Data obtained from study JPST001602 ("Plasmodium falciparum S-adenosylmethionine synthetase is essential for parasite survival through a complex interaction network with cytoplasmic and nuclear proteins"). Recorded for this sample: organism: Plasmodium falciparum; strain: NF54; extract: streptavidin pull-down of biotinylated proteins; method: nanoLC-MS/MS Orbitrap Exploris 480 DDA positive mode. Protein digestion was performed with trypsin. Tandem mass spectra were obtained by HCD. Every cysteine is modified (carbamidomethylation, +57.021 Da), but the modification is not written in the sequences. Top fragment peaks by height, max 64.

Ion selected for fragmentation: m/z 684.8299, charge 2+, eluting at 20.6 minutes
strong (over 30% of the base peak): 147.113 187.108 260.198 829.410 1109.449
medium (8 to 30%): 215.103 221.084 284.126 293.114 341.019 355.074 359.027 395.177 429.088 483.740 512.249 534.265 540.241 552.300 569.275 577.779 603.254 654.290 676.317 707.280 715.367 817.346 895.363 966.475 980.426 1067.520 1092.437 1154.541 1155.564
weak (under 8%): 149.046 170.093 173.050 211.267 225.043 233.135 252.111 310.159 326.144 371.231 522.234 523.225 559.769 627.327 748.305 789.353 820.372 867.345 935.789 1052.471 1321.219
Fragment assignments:
- 147.11: y1 +K
- 260.20: y2 +I
- 552.30: y4 +YE
- 715.37: y5 +Y
- 829.41: y6 +N
- 966.48: y7 +H
- 483.74: y7²⁺
- 1067.52: y8 +T
- 534.27: y8²⁺
- 1154.54: y9 +S
- 577.78: y9²⁺
- 215.10: b2 +DV
- 540.24: b5 +STH
- 654.29: b6 +N
- 817.35: b7 +Y
- 980.43: b8 +Y
- 1109.45: b9 +E
- 371.23: y3-H2O
- 569.28: y9-NH3²⁺
- 284.13: b3-H2O
- 522.23: b5-H2O
- 1092.44: b9-NH3
- 603.25: b10-NH3²⁺
- 187.11: a2
- 512.25: a5
- 789.35: a7
- 676.32: precursor-NH3²⁺
- 252.11: internal-HN
- 293.11: internal-YE
- 326.14: internal-STH
Proposed peptide: DVSTHNYYEIK
ID confidence: high, 99%
Mods: none | Precursor error: +6.9 ppm | Precursor neutral mass: 1367.645 Da